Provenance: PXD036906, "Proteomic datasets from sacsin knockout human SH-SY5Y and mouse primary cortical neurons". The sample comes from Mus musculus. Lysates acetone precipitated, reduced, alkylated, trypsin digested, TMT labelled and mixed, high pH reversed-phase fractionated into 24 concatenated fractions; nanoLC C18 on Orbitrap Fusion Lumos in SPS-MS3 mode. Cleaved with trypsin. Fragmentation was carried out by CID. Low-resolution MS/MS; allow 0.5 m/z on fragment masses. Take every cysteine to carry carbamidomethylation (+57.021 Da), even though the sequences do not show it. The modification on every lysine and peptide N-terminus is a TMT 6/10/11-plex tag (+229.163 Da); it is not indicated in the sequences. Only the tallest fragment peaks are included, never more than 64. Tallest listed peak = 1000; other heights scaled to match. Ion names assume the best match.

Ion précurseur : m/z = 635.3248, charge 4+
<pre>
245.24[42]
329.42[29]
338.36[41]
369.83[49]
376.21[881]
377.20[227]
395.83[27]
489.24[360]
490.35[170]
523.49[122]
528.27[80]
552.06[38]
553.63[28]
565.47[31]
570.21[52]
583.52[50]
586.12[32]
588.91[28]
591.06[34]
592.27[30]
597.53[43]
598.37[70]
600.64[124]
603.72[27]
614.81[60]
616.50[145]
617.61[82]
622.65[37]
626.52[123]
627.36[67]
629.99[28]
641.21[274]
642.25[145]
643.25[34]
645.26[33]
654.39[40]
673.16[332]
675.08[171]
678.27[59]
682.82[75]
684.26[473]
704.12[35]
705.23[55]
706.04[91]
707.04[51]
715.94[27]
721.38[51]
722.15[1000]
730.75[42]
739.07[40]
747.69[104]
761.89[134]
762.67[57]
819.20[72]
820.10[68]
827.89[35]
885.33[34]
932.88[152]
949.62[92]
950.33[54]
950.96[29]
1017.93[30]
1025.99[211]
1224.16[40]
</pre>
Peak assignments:
245.24	y2^2
376.21	y1
377.20	y1+i
489.24	y2
523.49	b7^2
528.27	b3
616.50	b9^2
641.21	b4
642.25	b4+i
654.39	y8^2
673.16	b10^2
747.69	y10^2
932.88	b14^2
949.62	y13^2
Rank 1: VAQIPFCGEIDCEDWIK (confidence 99%)
Chemical formula: C108[13C]8H178N24[15N]2O33S2
Calculated monoisotopic mass: 2537.2700 Da
Mass error: +0.0 ppm
Explained intensity: 41%
Backbone bonds with an ion: 8 of 16
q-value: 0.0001
Protein: Bifunctional glutamate/proline--tRNA ligase (Eprs1, Q8CGC7)
Precursor neutral mass: 2537.270 Da
Order not shown by the fragments: V1-Q3, P5-C7, G8-E9, D11-D14